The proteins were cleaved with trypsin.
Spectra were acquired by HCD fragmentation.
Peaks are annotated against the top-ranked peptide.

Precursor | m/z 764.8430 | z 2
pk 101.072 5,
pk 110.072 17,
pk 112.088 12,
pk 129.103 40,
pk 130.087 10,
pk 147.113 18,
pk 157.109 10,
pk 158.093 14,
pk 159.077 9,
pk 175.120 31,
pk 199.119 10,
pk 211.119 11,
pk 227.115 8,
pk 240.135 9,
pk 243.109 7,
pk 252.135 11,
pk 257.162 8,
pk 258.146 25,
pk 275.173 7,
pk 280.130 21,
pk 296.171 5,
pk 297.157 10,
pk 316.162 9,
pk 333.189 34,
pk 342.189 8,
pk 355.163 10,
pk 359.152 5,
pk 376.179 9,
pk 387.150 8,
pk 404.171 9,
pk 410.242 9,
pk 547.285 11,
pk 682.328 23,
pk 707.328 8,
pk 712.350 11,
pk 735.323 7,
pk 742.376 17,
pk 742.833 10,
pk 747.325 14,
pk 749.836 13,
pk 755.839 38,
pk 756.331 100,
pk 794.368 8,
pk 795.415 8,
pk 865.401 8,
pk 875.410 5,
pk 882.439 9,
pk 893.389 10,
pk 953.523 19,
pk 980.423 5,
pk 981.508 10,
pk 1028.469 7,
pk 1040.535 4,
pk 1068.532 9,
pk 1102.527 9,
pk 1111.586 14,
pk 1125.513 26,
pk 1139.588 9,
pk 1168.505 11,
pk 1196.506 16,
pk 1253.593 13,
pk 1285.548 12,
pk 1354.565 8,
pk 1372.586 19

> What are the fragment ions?
175.120 y_1 +R, 333.189 y_3 +GT, 707.328 y_7, 794.368 y_8 +S, 1028.469 y_10 +SF, 1125.513 y_11 +P, 1285.548 y_12 +C[+57.0215], 1372.586 y_13 +S, 404.171 b_3 +RSC[+57.0215], 735.323 b_6 +PSF, 893.389 b_8 +SA, 980.423 b_9 +S, 1196.506 b_11 +SE, 1354.565 b_13 +GT, 157.109 y_1-H2O, 158.093 y_1-NH3, 316.162 y_3-NH3, 227.115 b_2-NH3, 387.150 b_3-NH3, 376.179 a_3, 865.401 a_8, 1168.505 a_11, 755.839 parent-H2O++, 756.331 parent-NH3++, 159.077 SA internal, 112.088 immonium R-NH3

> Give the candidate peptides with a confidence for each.
RSC[+57.0215]PSFSASSEGTR, firm

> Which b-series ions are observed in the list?
b3, b6, b8, b9, b11 and b13.

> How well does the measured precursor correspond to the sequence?
The mass error is -1.4 ppm, as the calculated m/z is 764.8441.

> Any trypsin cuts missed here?
n = 1; after R1.